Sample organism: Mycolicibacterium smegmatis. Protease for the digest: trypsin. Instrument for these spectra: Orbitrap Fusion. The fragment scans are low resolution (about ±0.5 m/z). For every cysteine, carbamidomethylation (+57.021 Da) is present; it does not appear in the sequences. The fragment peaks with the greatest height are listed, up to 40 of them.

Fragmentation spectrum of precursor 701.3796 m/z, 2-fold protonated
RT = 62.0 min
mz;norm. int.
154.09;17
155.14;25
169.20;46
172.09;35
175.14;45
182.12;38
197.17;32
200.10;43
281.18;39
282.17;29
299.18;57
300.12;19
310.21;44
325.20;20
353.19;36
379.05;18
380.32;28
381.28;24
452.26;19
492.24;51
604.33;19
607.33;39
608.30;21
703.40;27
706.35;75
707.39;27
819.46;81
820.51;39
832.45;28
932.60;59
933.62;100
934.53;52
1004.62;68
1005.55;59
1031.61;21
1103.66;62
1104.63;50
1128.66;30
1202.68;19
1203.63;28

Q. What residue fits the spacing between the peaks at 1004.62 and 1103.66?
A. The peaks are 99.04 apart, matching valine (V) with residue mass 99.07.

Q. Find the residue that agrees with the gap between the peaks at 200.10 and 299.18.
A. The gap equals 99.08 and corresponds to valine (V), which has a residue mass of 99.07.

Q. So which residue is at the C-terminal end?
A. R, that is, arginine.

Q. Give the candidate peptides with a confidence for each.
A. {"QAVVATEVAQMVR": 0.99}

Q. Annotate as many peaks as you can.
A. y8 933.62, y9 1004.62, y10 1103.66, b3 299.18, y8 13C 934.53, y10 13C 1104.63, y1 175.14, b2 200.10, b3-H2O 281.18, b2-H2O 182.12, a2 172.09, b11 1128.66, y7 832.45, b4-H2O 380.32, y6 703.40, y5 604.33, b5-NH3 452.26, y11 1202.68

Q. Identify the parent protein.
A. Phospho-2-dehydro-3-deoxyheptonate aldolase (MSMEI_2729, I7G0N8), residues 286 to 298.

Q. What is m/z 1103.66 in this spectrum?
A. The peak at m/z 1103.66 comes from y10, that is, the last 10 residues (VATEVAQMVR), charge 1+.